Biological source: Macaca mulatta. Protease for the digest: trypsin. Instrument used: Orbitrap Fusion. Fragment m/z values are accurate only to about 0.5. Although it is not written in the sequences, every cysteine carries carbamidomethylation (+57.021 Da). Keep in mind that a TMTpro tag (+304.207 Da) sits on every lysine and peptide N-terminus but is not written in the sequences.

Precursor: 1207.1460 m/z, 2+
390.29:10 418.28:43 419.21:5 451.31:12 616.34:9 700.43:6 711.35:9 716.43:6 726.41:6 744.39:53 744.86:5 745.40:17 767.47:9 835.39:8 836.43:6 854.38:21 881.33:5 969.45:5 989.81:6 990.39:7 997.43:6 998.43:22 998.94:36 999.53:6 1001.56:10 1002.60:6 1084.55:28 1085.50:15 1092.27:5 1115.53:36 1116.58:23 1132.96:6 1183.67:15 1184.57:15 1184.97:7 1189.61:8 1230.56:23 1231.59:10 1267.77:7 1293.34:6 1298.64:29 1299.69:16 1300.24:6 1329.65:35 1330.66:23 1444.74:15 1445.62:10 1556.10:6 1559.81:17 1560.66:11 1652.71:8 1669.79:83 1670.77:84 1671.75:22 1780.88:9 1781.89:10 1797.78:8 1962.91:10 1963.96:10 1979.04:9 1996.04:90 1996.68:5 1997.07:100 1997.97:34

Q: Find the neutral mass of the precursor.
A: In daltons, 2412.277, from (m/z − 1.00728) × 2.

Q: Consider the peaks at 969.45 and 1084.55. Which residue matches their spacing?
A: The interval measures 115.10 and matches aspartate (D), residue mass 115.03.

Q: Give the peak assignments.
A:
y15	1996.04
y12 iso1	1670.77
y12	1669.79
b4	744.39
b1	418.28
y7	1115.53
y15 2+	998.94
y9	1329.65
b9	1298.64
b7	1084.55
y8	1230.56
y7 iso1	1116.58
y9 iso1	1330.66
y5	854.38
b11	1559.81
b9 iso1	1299.69
b8	1183.67
b7 iso1	1085.50
y10	1444.74
b8 iso1	1184.57
y1	451.31
b11 iso1	1560.66
b15	1962.91
b15 iso1	1963.96
y10 iso1	1445.62
y13-NH3 iso1	1781.89
a1	390.29
y6	1001.56
y8 iso1	1231.59
y4	767.47
y13-NH3	1780.88
b3	616.34
y12-NH3	1652.71
y13	1797.78
y12 2+	835.39
a4	716.43
y6 iso1	1002.60
b4-H2O	726.41
b6	969.45
b1 iso1	419.21

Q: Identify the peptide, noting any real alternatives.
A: LPTQPQDVDNFSSTQK - near certain, 99%

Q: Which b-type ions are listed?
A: b1, b3, b4, b6, b7, b8, b9, b11 and b15.

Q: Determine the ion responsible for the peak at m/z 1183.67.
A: m/z 1183.67 is labelled b8, which refers to the first 8 residues (LPTQPQDV), charge 1+.